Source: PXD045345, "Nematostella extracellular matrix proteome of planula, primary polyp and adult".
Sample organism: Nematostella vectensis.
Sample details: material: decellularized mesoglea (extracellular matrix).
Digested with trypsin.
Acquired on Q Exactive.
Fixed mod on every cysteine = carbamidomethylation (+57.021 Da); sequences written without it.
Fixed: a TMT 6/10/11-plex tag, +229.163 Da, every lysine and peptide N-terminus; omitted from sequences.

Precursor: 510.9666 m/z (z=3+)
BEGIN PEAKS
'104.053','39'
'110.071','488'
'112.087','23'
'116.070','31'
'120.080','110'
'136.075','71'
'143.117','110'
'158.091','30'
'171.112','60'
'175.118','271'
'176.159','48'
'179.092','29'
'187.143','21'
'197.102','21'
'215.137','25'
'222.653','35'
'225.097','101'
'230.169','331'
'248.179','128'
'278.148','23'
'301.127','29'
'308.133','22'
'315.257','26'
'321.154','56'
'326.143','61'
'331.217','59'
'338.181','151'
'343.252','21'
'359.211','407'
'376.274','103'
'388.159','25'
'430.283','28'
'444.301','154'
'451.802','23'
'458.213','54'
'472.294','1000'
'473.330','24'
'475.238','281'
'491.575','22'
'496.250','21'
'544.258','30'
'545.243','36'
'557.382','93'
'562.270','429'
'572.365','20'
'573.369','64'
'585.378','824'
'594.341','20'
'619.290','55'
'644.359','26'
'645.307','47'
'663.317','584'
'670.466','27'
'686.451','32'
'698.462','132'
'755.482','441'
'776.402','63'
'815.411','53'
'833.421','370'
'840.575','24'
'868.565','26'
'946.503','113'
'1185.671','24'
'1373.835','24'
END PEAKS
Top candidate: EIILGLTSHYR
Posterior probability: 0.99
Competing matches: none in contention
PTMs: only the fixed ones; Elemental formula: C67[13C]4H116N17[15N]O19; Monoisotopic mass: 1529.8769 Da; Precursor error: +0.7 ppm; Share of listed intensity explained: 88%; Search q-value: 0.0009; Source protein: Elongator complex protein 1 (NEMVEDRAFT_v1g189570, A7SGD5); Protein positions: 606-616; Organism: Nematostella vectensis; Neutral mass: 1529.878 Da
Peak identities:
  110.071 Imm-H
  112.087 Imm-R-17
  136.075 Imm-Y
  143.117 internal-LG-28
  158.091 y1-17
  171.112 internal-LG
  175.118 y1
  187.143 internal-LT-28
  197.102 internal-SH-28
  215.137 internal-LT
  225.097 internal-SH
  230.169 intact tag
  301.127 internal-HY
  308.133 internal-TSH-18
  321.154 y2-17
  326.143 internal-TSH
  331.217 a1
  338.181 y2
  359.211 b1
  388.159 internal-SHY
  444.301 a2
  458.213 y3-17
  472.294 b2
  475.238 y3
  544.258 y4-18
  545.243 y4-17
  557.382 a3
  562.270 y4
  585.378 b3
  645.307 y5-18
  663.317 y5
  670.466 a4
  698.462 b4
  755.482 b5
  776.402 y6
  815.411 y7-18
  833.421 y7
  840.575 a6
  868.565 b6
  946.503 y8